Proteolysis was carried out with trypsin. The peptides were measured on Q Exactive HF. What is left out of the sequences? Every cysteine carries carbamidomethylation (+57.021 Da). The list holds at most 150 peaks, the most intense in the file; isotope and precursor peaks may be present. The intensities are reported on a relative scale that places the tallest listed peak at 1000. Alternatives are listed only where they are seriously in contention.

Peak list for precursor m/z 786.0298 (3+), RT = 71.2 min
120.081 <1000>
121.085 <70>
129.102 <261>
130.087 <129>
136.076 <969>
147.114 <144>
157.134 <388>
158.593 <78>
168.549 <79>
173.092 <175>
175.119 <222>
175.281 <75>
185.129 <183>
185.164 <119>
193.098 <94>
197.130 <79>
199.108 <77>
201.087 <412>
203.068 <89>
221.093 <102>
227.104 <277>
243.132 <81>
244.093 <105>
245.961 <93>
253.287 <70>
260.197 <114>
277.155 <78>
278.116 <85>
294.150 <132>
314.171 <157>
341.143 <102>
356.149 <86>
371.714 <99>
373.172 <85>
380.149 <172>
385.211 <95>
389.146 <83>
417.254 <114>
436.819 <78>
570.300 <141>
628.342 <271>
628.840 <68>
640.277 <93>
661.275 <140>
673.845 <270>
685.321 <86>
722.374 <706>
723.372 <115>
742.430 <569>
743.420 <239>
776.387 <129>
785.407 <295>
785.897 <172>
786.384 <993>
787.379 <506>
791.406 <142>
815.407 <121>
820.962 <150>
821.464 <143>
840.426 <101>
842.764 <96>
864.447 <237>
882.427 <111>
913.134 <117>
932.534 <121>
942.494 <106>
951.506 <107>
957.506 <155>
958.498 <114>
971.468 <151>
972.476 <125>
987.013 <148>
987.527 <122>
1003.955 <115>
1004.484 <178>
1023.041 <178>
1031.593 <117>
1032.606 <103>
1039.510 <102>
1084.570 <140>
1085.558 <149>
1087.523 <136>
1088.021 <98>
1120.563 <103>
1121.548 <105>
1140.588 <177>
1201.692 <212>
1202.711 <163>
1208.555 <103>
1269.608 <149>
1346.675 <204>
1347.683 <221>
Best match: SDFPEETGFPEYSQPLDGGKR
ID confidence: 0.90
Modifications: none
Elemental formula: C104H150N26O37
Explained intensity: 28%
Neutral mass: 2355.068 Da
Peak assignments: 120.081 Imm-F | 136.076 Imm-Y | 742.430 y7+ | 628.342 y6-NH3+ | 673.845 y12++ | 175.119 y1+ | 1347.683 y12+ M+1 | 1346.675 y12+ | 380.149 int(EYS) | 957.506 y9+ | 417.254 y4+ | 882.427 y16-NH3++ | 1120.563 y10+ | 371.714 y7++ | 203.068 b2+ | 121.085 Imm-F M+1